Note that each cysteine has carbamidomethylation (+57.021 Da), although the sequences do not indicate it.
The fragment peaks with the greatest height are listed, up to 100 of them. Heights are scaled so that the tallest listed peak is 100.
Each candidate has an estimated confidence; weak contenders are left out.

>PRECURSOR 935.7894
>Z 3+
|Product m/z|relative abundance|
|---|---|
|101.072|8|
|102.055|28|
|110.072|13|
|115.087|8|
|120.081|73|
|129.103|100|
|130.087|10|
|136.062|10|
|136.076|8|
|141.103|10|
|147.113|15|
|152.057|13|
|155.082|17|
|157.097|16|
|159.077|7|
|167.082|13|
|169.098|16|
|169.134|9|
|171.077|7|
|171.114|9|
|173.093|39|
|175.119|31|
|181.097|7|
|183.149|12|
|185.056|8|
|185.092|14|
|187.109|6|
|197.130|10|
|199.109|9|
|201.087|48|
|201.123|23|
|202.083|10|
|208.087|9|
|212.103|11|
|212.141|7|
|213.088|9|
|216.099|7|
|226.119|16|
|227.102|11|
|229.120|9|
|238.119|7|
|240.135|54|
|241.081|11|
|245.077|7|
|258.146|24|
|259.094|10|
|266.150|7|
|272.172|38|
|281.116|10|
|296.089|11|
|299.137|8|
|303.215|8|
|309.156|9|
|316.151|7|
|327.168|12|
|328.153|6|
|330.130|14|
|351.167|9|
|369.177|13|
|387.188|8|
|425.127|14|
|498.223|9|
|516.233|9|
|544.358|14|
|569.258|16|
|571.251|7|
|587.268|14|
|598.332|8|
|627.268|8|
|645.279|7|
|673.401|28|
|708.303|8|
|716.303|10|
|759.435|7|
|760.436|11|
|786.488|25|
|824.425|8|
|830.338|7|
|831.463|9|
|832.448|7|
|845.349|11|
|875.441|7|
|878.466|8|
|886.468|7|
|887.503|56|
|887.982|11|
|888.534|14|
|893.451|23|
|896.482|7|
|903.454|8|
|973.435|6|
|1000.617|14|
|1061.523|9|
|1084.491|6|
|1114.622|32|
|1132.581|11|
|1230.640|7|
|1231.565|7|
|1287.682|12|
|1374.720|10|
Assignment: VGTSPRPES[Phospho]PAASNSGDDLTIEQLRK - 0.95
Mods: phosphorylation on S9
Molecular formula: C113H190N35O46P
Monoisotopic mass: 2804.3342 Da
Precursor mass error: +4.3 ppm
Share of listed intensity explained: 31%
Backbone bonds with an ion: 12 of 25
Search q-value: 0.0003
Protein: Actin cytoskeleton-regulatory complex protein pan-1 (pan-1, Q7SAT8)
Residues: 673-698
Neutral mass: 2804.346 Da
Residues whose order the peaks leave open: V1-G2, S4-R6, P7-E8, S9-N14, G16-D18, L19-T20, Q23-L24
Peak assignments: imm. Q 101.072 | imm. E 102.055 | a2 129.103 | y1-NH3 130.087 | y1 147.113 | b2 157.097 | b3-H2O 240.135 | b3 258.146 | y2 303.215 | b4-H2O 327.168 | y4 544.358 | b11-H2O++ 571.251 | b6 598.332 | y5 673.401 | y6 786.488 | b8 824.425 | b9-H3PO4 893.451 | y8 1000.617 | b11-H3PO4 1061.523 | b12-H3PO4 1132.581 | y11 1287.682 | y12 1374.720

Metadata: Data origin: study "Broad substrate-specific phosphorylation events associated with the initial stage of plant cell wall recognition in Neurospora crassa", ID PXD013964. Taxon: Neurospora crassa. Experimental condition: strain: FGSC 2489; genotype: wild type; medium: Vogel's salts, pre-grown on 2% sucrose; treatment: D-xylose; dose: 2 mM; time: 2 minute; extract: IMAC phosphopeptide enrichment. Enzyme used for proteolysis: trypsin. Spectra were acquired on Q Exactive.